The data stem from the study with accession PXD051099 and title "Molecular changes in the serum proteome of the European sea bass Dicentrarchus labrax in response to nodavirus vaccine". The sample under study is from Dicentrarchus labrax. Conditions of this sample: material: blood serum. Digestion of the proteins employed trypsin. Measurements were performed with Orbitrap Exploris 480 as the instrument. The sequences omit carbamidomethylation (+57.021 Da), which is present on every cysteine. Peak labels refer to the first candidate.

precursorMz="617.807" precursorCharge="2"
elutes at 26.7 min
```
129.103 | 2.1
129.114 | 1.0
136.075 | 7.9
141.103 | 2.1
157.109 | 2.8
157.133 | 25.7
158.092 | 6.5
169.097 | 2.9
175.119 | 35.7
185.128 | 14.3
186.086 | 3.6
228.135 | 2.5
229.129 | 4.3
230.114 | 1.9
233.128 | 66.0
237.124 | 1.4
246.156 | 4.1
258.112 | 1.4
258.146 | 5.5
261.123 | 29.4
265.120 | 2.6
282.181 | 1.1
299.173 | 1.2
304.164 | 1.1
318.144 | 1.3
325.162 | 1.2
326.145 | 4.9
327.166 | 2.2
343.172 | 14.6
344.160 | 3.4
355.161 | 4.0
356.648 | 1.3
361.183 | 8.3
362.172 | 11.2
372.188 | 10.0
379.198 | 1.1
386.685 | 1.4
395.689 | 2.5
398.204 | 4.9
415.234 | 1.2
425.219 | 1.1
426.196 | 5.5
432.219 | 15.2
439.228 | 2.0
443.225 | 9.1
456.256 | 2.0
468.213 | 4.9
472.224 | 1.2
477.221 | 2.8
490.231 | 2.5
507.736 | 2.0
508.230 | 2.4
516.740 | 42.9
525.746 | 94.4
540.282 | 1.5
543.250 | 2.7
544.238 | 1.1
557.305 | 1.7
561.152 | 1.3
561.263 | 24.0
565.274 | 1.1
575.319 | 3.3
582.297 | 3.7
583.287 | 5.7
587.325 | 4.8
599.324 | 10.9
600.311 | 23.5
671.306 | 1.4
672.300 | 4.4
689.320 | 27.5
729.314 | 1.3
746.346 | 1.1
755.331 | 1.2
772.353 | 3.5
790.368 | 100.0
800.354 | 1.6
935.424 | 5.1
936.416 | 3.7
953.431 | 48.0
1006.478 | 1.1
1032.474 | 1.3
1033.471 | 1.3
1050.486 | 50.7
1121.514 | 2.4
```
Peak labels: {"175.119": "y1", "304.164": "y2", "361.183": "y3", "432.219": "y4", "561.263": "y5", "689.320": "y6", "790.368": "y7", "395.689": "y7 2+", "953.431": "y8", "477.221": "y8 2+", "1050.486": "y9", "525.746": "y9 2+", "1121.514": "y10", "185.128": "b2", "282.181": "b3", "157.109": "y1-H2O", "158.092": "y1-NH3", "343.172": "y3-H2O", "344.160": "y3-NH3", "543.250": "y5-H2O", "544.238": "y5-NH3", "671.306": "y6-H2O", "672.300": "y6-NH3", "772.353": "y7-H2O", "386.685": "y7-H2O 2+", "935.424": "y8-H2O", "468.213": "y8-H2O 2+", "1032.474": "y9-H2O", "516.740": "y9-H2O 2+", "157.133": "a2", "141.103": "int(AP-CO)", "169.097": "int(AP)", "230.114": "int(TQ)", "233.128": "int(PY-CO)", "237.124": "int(YT-CO)", "261.123": "int(PY)", "265.120": "int(YT)", "362.172": "int(PYT)", "490.231": "int(PYTQ)", "129.114": "R immonium", "136.075": "Y immonium", "1033.471": "y9-H2O isotope"}
Likeliest peptide: LAPYTQEAGER (99%)
Modified residues: none; Theoretical neutral mass: 1233.5990 Da; Bonds covered: 10 of 10; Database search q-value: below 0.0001; Protein: Apolipoprotein Ea (apoea, A0A8C4E134); Organism: Dicentrarchus labrax; Order taken from the database: none